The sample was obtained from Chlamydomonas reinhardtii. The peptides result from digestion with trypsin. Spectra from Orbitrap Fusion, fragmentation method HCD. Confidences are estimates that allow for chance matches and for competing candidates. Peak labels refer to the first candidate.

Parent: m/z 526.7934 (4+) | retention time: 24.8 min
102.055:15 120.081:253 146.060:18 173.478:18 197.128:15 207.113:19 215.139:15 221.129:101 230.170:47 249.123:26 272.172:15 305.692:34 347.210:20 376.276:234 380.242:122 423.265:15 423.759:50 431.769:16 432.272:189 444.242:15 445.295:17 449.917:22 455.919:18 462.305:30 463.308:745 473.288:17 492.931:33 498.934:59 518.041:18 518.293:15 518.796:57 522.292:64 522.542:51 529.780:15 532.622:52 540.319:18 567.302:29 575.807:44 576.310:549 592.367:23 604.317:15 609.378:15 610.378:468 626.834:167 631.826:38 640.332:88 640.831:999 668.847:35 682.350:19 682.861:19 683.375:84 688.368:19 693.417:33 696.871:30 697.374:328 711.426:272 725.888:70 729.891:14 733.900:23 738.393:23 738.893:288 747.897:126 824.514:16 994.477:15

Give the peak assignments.
376.276 y(1); 463.308 y(2); 610.378 y(3); 305.692 y(3)++; 711.426 y(4); 824.514 y(5); 380.242 b(3)++; 423.759 b(4)++; 518.796 b(5)++; 576.310 b(6)++; 640.831 b(7)++; 697.374 b(8)++; 747.897 b(9)++; 445.295 y(2)-H2O; 592.367 y(3)-H2O; 693.417 y(4)-H2O; 347.210 y(4)-H2O++; 567.302 b(6)-H2O++; 631.826 b(7)-H2O++; 688.368 b(8)-H2O++; 738.893 b(9)-H2O++; 522.292 parent-H2O++++; 522.542 parent-NH3++++; 197.128 int LT-H2O; 215.139 int LT; 221.129 int TF-CO; 249.123 int TF; 102.055 E immonium; 120.081 F immonium; 230.170 tag ion

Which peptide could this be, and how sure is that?
(tmt)-K(tmt)GDSW(kyn)DELTFSK(tmt)
Certainty: fairly confident

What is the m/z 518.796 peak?
Peak at m/z 518.796, assigned b(5)++: the first 5 residues (KGDSW), charge 2+.